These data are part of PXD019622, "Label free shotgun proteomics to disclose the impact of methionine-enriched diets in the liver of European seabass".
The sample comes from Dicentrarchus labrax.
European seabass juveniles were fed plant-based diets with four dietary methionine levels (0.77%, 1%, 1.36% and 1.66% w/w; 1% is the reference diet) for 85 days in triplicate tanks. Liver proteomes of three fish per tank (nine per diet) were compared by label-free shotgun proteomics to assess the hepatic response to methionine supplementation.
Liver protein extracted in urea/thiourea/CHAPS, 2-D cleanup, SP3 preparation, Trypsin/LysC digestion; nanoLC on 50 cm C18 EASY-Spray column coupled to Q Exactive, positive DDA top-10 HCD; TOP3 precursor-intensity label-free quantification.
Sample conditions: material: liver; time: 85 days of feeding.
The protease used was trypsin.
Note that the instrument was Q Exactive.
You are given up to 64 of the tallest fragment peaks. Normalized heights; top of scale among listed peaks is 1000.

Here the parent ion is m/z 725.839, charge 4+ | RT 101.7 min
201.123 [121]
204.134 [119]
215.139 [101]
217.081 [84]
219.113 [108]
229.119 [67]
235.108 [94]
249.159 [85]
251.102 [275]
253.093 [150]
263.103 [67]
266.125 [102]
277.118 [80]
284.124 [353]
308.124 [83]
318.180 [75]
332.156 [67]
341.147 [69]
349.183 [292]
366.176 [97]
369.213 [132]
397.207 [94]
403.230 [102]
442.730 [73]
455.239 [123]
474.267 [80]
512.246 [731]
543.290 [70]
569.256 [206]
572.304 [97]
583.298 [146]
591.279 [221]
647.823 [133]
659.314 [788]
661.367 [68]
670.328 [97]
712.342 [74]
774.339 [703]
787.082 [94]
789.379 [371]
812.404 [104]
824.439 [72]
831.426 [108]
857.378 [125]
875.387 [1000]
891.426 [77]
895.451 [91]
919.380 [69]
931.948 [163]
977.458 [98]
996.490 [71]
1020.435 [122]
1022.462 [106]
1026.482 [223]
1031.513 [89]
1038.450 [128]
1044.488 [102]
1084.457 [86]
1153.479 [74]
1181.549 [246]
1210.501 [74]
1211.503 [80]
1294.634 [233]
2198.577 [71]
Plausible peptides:
* AFVHQSAATMHLPADIGDYTDFYSSR	99%
PTMs: none; Elemental formula: C129H186N34O41S; Matched intensity: 76%; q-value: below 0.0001; Protein: Fumarylacetoacetase (fah, A0A8C4GL82); Protein's organism: Dicentrarchus labrax; Measured neutral mass: 2899.327 Da; Order not shown by the fragments: A1-F2, T9-M10, P13-D15, S24-R26
Interpreted peaks: [(201.12, "internal DI-CO"), (217.08, "internal TD"), (219.11, "b2"), (229.12, "internal DI"), (235.11, "internal DF-CO"), (251.10, "internal YS"), (263.10, "internal DF"), (266.13, "internal HQ"), (284.12, "internal PAD"), (318.18, "b3"), (332.16, "y3-NH3"), (349.18, "y3"), (397.21, "internal LPAD"), (455.24, "b4"), (512.25, "y4"), (569.26, "internal PADIGD"), (583.30, "b5"), (591.28, "b11 2+"), (647.82, "b12 2+"), (659.31, "y5"), (670.33, "b6"), (774.34, "y6"), (789.38, "b15 2+"), (812.40, "b8"), (857.38, "y7-H2O"), (875.39, "y7"), (931.95, "b18 2+"), (1020.44, "y8-H2O"), (1026.48, "b10-H2O"), (1038.45, "y8"), (1044.49, "b10"), (1153.48, "y9"), (1181.55, "b11"), (1210.50, "y10"), (1211.50, "y10 iso1"), (1294.63, "b12")]